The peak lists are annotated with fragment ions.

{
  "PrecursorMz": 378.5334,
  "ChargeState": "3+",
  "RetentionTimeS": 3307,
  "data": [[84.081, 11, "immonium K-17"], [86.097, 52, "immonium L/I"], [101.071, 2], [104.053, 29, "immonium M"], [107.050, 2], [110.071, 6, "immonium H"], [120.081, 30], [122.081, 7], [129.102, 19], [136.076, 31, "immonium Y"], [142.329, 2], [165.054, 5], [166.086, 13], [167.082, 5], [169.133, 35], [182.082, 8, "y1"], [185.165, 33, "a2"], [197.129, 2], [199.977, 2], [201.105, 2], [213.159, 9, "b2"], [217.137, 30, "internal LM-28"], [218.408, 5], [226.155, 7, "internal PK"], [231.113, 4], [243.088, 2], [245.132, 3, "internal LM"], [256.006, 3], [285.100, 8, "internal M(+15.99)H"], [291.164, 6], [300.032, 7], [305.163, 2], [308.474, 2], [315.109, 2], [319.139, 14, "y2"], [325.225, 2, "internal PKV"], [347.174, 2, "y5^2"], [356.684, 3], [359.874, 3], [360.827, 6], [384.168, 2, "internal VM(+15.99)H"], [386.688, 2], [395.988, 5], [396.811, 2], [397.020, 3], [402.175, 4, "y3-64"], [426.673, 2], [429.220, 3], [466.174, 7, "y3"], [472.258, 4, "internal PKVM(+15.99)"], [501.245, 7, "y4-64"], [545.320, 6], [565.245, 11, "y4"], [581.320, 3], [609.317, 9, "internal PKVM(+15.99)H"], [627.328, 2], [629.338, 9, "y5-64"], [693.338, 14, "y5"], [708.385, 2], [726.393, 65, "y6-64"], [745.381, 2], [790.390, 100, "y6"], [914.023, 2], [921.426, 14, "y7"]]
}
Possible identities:
#1 VLMPKVM(+15.99)HY | 0.99
Mods: oxidation on M7
Formula: C52H84N12O12S2
Monoisotopic mass: 1132.5773 Da
Mass error: +0.9 ppm
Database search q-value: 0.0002

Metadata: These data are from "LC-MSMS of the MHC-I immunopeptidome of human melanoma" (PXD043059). The sample was prepared from Homo sapiens. Recorded for this sample: extract: MHC class I immunoprecipitated peptides. The samples were not digested with a protease. Spectrometer: orbitrap.